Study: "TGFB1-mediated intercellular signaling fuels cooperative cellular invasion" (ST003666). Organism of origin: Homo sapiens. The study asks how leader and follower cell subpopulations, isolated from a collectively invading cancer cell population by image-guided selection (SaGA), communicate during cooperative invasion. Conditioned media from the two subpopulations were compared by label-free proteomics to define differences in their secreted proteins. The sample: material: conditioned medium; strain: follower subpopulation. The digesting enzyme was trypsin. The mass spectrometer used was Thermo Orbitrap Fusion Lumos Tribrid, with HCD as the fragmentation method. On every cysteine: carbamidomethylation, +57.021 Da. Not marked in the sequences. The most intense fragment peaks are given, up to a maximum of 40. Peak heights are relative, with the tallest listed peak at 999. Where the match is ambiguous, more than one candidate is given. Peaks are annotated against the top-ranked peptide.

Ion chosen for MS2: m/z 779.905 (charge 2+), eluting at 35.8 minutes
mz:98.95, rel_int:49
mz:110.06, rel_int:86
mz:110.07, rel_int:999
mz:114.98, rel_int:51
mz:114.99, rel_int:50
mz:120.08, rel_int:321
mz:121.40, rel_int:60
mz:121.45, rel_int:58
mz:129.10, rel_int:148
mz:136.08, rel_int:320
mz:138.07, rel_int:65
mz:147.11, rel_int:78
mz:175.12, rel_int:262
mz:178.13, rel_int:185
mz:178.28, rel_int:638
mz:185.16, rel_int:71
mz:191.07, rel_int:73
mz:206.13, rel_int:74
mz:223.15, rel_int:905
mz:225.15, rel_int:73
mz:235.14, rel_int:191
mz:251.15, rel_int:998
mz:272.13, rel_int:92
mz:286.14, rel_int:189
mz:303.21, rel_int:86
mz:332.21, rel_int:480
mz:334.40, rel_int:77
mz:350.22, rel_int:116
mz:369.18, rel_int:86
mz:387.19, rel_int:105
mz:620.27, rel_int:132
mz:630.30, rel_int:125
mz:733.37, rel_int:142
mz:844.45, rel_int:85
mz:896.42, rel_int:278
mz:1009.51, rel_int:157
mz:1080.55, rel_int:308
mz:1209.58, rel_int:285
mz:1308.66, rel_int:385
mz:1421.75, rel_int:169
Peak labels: H immonium 110.07, Y immonium 136.08, y1+ 175.12, a2+ 223.15, b2+ 251.15, b3-H2O+ 332.21, b3+ 350.22, y5+ 620.27, y6+ 733.37, y7+ 896.42, y8+ 1009.51, y9+ 1080.55, y10+ 1209.58, y11+ 1308.66, y12+ 1421.75
Peptide matches:
* HLVEALYLVCGER (99%)
Elemental formula: C69H111N19O20S
Intensity explained: 66%
Backbone bonds with an ion: 9 of 12
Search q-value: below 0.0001
Peptide ends: one end was not made by the enzyme